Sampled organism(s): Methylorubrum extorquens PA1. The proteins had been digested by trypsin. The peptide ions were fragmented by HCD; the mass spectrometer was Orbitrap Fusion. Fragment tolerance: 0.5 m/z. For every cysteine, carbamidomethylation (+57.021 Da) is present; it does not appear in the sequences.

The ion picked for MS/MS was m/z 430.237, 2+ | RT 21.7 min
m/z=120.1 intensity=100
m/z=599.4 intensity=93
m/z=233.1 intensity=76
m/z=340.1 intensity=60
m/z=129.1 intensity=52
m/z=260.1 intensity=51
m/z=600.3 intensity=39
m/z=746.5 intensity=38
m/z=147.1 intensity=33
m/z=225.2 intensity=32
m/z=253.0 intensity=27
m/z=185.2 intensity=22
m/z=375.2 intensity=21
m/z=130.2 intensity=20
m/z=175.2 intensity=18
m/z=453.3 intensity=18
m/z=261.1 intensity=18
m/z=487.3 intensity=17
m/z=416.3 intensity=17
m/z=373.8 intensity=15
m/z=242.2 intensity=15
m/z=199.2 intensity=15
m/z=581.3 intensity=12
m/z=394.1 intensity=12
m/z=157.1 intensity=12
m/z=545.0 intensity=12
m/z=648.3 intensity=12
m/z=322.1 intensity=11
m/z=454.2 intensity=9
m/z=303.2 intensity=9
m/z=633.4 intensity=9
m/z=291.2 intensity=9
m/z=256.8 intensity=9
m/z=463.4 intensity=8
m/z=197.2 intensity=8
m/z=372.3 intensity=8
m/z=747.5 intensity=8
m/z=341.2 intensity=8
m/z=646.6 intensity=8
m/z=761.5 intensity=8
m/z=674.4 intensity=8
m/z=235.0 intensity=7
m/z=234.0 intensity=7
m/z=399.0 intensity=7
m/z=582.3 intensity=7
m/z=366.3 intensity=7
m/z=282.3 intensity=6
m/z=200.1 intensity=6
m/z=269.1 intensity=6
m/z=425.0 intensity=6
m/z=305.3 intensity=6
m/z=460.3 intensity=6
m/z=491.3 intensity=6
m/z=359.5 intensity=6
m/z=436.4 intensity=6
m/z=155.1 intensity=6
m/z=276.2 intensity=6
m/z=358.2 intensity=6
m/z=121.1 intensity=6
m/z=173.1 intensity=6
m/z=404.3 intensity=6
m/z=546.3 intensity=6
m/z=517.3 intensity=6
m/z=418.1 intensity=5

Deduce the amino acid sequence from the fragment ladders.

The uncharged mass of the precursor at m/z 430.237 (2+) is 858.459 Da.

With water plus a proton (19.018) as the starting point, the y ladder from the C-terminus reads:
y1 147.1: +128.1 = K/Q
y2 260.1: +113.0 = L/I
y3 375.2: +115.1 = D
y5 599.4: +224.2 = a mass that would fit H + S
y6 746.5: +147.1 = F
How far from the last y ion to MH+? 113.0 = L/I

These steps get as far as LF[224.2 Da]DL(K/Q), leaving the gaps open. Leu and Ile weigh the same, so both are written L.

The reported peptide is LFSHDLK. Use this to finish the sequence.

SH weighs 224.091, for the gap of 224.2.
The whole peptide comes to 858.460 Da, against 858.459 measured.

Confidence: 99%
Annotated peaks:
120.1 Imm-F
129.1 y(1)-H2O
147.1 y(1)
233.1 a(2)
242.2 y(2)-H2O
256.8 y(4)^2+
260.1 y(2)
261.1 b(2)
358.2 y(3)-NH3
373.8 y(6)^2+
375.2 y(3)
581.3 y(5)-H2O
599.4 y(5)
746.5 y(6)
747.5 y(6) isotope